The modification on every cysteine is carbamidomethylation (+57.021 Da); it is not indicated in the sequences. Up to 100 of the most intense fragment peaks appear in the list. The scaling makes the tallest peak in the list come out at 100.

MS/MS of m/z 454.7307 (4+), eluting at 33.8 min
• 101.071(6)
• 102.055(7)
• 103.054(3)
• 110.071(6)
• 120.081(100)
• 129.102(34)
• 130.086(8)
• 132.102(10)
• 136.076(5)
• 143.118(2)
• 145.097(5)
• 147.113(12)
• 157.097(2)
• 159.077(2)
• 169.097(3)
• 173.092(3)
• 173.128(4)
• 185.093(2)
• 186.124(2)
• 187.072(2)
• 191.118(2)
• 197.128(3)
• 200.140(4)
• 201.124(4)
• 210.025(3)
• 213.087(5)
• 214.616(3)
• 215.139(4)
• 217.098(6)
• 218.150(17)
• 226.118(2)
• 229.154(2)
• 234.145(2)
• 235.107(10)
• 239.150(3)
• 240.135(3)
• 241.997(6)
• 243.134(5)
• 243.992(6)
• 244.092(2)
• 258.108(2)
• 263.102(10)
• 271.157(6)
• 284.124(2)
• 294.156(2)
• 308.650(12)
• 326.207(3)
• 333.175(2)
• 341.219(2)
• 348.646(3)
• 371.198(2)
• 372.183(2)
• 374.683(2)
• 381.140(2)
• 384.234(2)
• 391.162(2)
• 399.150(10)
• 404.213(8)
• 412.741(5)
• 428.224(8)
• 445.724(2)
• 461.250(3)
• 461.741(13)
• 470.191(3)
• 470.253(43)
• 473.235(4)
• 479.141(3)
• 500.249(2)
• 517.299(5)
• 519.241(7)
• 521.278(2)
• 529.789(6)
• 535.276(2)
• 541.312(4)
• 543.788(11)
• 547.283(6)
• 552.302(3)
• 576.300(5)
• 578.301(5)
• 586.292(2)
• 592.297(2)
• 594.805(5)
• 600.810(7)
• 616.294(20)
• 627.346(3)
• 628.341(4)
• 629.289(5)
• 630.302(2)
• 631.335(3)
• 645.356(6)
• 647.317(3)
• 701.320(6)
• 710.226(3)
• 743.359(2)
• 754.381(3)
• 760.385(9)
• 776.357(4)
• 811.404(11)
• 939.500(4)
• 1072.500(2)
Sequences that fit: {"KGTVRPANDFNPDADAK": "99%"}
PTMs: none
Chemical formula: C77H122N24O27
Calculated mass: 1814.8911 Da
Precursor error: +1.4 ppm
Share of listed intensity explained: 58%
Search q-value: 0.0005
Protein match: Annexin A6 (ANXA6, P08133)
Neutral mass: 1814.894 Da
Peptide ends: one end was not made by the enzyme
Residues whose order the peaks leave open: K1-G2, T3-N8
Ions assigned: y1 at 147.11, y2 at 218.15, y3 at 333.18, y4 at 404.21, y5 at 519.24, y6 at 616.29, y6++ at 308.65, b2 at 186.12, b8++ at 412.74, b9 at 939.50, b9++ at 470.25, b10++ at 543.79, b11++ at 600.81, y1-H2O at 129.10, y1-NH3 at 130.09, y2-H2O at 200.14, y2-NH3 at 201.12, b2-NH3 at 169.10, b9-H2O++ at 461.25, b9-NH3++ at 461.74, b10-NH3++ at 535.28, b11-NH3++ at 592.30, int GT at 159.08, int PD-CO at 185.09, int DA at 187.07, int PD at 213.09, int DF-CO at 235.11, int ADA at 258.11, int DF at 263.10, int PDA at 284.12, int PDAD at 399.15, int PDADA at 470.19, Imm-F at 120.08

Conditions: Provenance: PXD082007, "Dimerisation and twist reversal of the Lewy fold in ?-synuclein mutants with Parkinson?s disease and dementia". The sample derives from Homo sapiens. Proteolysis: trypsin. Peptide fragmentation: HCD.